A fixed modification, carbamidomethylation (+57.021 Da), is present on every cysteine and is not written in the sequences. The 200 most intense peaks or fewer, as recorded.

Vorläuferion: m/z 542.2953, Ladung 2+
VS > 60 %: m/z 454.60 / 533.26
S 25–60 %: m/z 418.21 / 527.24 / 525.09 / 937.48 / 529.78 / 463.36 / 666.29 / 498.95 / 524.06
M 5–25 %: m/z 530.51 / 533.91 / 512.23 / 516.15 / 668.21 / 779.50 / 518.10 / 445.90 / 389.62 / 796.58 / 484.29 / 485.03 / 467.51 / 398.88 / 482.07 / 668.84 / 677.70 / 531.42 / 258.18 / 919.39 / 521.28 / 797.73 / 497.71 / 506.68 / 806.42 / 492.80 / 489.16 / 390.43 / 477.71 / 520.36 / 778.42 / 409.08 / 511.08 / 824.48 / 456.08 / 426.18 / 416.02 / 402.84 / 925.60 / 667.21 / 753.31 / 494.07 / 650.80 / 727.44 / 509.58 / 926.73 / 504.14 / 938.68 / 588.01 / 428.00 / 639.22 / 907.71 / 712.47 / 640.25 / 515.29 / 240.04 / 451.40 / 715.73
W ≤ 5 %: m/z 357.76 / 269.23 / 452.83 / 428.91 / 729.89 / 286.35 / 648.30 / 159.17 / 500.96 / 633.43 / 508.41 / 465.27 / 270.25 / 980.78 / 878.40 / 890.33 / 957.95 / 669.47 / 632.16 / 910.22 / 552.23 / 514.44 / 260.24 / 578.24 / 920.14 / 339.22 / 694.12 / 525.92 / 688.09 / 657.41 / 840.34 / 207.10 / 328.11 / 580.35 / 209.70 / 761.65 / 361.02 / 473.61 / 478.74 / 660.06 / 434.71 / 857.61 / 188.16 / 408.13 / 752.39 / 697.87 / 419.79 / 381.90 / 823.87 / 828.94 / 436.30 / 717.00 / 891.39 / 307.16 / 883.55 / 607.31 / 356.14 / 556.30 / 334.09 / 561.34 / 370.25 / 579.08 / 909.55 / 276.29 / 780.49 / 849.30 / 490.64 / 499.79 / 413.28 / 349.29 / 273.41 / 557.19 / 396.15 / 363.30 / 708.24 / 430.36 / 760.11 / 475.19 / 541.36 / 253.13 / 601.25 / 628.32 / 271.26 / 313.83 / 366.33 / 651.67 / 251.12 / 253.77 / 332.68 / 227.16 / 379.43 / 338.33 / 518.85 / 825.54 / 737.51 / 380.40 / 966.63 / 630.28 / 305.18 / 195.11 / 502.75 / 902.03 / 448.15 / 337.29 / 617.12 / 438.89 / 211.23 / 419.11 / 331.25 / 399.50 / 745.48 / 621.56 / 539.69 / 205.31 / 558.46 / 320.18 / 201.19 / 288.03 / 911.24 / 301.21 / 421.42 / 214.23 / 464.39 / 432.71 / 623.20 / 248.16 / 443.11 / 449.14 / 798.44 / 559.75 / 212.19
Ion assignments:
parent-18^2+: 533.26
y4: 418.21
b9: 937.48
y8^2+: 463.36
b6: 666.29
y9^2+: 498.95
b5-17: 512.23
y7: 796.58
y7^2+: 398.88
b9-18: 919.39
y7 isotope: 797.73
b8-18: 806.42
y7-18: 778.42
b8: 824.48
b6 isotope: 667.21
b7: 753.31
b6-18: 648.30
b8 isotope: 825.54
y4 isotope: 419.11
Candidates, best first: {"SAEQLHSALK": "99%"}
PTMs: none
Chemical formula: C46H78N14O16
Calculated mass: 1082.5720 Da
Precursor error: +3.7 ppm
Cleavages seen: 7 of 9
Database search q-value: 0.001
From protein: Probable eukaryotic initiation factor 4A (Tb09.211.3510, Q38DF6)
Protein positions: 550-559
Species: Trypanosoma brucei
Observed mass: 1082.576 Da
Order not shown by the fragments: Q4-H6

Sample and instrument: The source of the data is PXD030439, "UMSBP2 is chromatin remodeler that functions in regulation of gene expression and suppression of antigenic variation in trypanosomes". The sample was sourced from Trypanosoma brucei. Experimental condition: material: cell lysate; treatment: affinity pull-down with TbUMSBP2 bait; extract: high-salt eluate, SDS-PAGE gel band, tryptic digest. The protein sample was treated with trypsin for digestion. Spectra were acquired by CID fragmentation; the instrument was LTQ Orbitrap. Fragment m/z values are accurate only to about 0.5.